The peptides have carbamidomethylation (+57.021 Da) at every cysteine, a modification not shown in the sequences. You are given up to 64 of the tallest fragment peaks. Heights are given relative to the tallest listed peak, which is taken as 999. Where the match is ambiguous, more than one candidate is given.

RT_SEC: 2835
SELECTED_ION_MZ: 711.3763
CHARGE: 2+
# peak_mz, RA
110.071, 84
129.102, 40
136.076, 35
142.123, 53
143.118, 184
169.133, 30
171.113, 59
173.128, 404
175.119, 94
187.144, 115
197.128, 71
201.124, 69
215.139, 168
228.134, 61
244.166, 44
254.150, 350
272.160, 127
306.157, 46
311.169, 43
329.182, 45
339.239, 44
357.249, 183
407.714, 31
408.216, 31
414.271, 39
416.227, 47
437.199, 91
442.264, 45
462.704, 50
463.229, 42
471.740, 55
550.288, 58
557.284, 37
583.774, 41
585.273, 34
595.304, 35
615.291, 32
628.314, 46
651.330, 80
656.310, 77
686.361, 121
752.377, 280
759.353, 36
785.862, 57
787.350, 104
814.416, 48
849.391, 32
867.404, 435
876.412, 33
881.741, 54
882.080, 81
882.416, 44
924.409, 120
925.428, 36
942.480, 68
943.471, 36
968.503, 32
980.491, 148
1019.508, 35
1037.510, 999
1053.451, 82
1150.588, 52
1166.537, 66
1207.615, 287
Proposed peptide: LTGIGLDTTIMMR
Confidence in the match: 99%
PTMs: none; Formula: C60H108N16O19S2; Error: -2.6 ppm; Explained intensity: 61%; Bonds covered: 11 of 12; Protein match: Thioredoxin reductase 2, mitochondrial (TXNRD2, Q9NNW7); Organism: Homo sapiens; Precursor neutral mass: 1420.738 Da
Matched peaks:
143.118 int(GI-28)
171.113 int(GI)
175.119 y1
187.144 a2
197.128 b2-18
215.139 b2
228.134 int(GIG)
244.166 a3
254.150 b3-18
272.160 b3
306.157 y2
329.182 int(TGIG)
414.271 a5
437.199 y3
442.264 b5
550.288 y4
595.304 y11-18^2+
651.330 y5
752.377 y6
849.391 y7-18
867.404 y7
980.491 y8
1019.508 y9-18
1037.510 y9
1150.588 y10
1207.615 y11

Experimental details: Sampled organism(s): Homo sapiens. Fragmentation = HCD.